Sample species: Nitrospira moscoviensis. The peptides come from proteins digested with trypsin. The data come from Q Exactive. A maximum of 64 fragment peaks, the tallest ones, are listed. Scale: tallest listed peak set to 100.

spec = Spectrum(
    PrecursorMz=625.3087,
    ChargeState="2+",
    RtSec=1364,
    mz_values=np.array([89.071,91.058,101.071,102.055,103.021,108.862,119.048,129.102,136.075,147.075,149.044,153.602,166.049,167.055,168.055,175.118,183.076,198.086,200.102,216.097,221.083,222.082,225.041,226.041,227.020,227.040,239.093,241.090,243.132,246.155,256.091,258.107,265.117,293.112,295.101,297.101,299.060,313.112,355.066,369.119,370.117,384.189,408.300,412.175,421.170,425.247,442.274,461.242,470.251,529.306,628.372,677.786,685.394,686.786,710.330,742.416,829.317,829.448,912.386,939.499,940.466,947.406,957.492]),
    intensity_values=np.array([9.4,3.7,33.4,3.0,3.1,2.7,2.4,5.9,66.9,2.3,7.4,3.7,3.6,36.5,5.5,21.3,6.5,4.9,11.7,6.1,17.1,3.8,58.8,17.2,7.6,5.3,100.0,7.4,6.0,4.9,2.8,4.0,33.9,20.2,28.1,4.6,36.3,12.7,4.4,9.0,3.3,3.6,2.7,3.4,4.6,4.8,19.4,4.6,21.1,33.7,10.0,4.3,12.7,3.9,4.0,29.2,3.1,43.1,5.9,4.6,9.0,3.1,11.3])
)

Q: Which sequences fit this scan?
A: YEQSGGVSPVAR (99%)

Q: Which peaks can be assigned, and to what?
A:
- 101.071: imm Q
- 102.055: imm E
- 136.075: imm Y
- 175.118: y(1)
- 198.086: internal QS-H2O
- 216.097: internal QS
- 246.155: y(2)
- 258.107: internal EQ
- 265.117: a(2)
- 293.112: b(2)
- 421.170: b(3)
- 425.247: y(4)-NH3
- 442.274: y(4)
- 470.251: y(10)-H2O²⁺
- 529.306: y(5)
- 628.372: y(6)
- 685.394: y(7)
- 742.416: y(8)
- 829.448: y(9)
- 939.499: y(10)-H2O

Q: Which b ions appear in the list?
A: b2 and b3.

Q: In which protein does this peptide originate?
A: Putative Peptidase M22 (NITMOv2_1467, A0A0K2GAI9), residues 228 to 239.

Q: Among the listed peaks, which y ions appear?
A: y1, y2, y4, y5, y6, y7, y8 and y9.

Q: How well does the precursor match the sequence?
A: Computed m/z 625.3122, giving -5.6 ppm error.